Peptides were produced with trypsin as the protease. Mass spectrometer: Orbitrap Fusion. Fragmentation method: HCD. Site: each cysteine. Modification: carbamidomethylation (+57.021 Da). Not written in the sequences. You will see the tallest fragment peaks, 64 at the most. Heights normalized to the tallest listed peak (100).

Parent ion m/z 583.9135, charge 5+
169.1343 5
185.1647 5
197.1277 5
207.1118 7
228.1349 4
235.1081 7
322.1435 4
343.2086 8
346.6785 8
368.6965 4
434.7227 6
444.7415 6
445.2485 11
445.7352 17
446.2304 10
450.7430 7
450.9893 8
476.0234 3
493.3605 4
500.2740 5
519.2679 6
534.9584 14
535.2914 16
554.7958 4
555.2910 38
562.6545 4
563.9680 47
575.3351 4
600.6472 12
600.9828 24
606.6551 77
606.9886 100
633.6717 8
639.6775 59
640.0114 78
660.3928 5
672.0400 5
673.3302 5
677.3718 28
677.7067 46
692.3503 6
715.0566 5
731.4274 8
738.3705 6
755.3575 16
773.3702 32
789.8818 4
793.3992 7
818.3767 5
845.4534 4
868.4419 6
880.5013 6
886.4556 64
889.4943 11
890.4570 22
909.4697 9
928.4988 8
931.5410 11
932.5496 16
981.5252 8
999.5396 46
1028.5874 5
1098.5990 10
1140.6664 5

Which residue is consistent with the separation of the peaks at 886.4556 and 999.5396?
The gap amounts to 113.0840; the matching residue is leucine or isoleucine (L/I) at residue mass 113.0841.

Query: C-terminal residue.
R, arginine.

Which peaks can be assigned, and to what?
606.99: y17(3+) 13C
640.01: y18(3+) 13C
606.66: y17(3+)
886.46: b8
639.68: y18(3+)
563.97: y16(3+)
677.71: y19(3+) 13C
999.54: b9
555.29: y5
773.37: b7
677.37: y19(3+)
890.46: y8
535.29: y15(3+) 13C
755.36: b7-H2O
534.96: y15(3+)
445.25: VFPT internal
1098.60: b10
909.47: y17(2+)
343.21: y3
346.68: y6(2+)
981.53: b9-H2O
793.40: y7
519.27: y9(2+)
868.44: y24(3+)
434.72: b8-H2O(2+)
692.35: y6
197.13: PV internal
169.13: PV-CO internal
500.27: b9(2+)
228.13: VQ internal
845.45: y16(2+)

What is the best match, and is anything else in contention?
KLADDETLLVQSGRPVGVFPTHPDAPR (near certain)

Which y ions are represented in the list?
y3, y5, y6, y7, y8, y9, y15, y16, y17, y18, y19 and y24.

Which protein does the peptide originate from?
Urocanate hydratase (hutU, A0A0D8FVF6), residues 73 to 99.

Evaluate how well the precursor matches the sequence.
The computed m/z is 583.9133; the error is therefore +0.3 ppm.

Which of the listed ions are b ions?
b7, b8, b9 and b10.